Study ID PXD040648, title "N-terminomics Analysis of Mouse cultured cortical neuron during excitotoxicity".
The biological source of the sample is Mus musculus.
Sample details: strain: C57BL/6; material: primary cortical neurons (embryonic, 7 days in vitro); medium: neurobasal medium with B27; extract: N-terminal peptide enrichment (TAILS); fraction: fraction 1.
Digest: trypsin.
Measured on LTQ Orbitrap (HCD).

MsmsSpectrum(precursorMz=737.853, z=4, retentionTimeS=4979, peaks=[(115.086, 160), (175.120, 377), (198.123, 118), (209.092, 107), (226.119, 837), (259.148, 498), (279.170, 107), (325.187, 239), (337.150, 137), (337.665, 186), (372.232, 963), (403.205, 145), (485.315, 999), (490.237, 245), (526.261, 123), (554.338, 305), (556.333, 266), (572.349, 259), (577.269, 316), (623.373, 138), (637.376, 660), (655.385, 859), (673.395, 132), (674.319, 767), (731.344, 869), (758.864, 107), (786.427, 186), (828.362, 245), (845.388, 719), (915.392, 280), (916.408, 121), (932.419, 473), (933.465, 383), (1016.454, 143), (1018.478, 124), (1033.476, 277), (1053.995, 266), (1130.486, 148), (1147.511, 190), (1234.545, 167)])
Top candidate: KMIISTMEPQVSNGPTSNTSNGPSSNNR
Match probability: 90%
PTMs: none; Chemical formula: C118H198N38O46S2; Calculated monoisotopic mass: 2947.3764 Da; Bonds covered: 11 of 27; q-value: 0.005; Organism: Mus musculus; Precursor neutral mass: 2947.383 Da; Residues whose order the peaks leave open: K1-T16
What each peak is: y7 = 731.344, internal PQ = 226.119, y6 = 674.319, y8 = 845.388, y9 = 932.419, y1 = 175.120, y5 = 577.269, y9-NH3 = 915.392, y10 = 1033.476, y8-NH3 = 828.362, y4 = 490.237, internal PQV = 325.187, y11 = 1147.511, y6++ = 337.665, y12 = 1234.545, y11-NH3 = 1130.486, y3 = 403.205, internal PQVSN = 526.261, internal PQ-CO = 198.123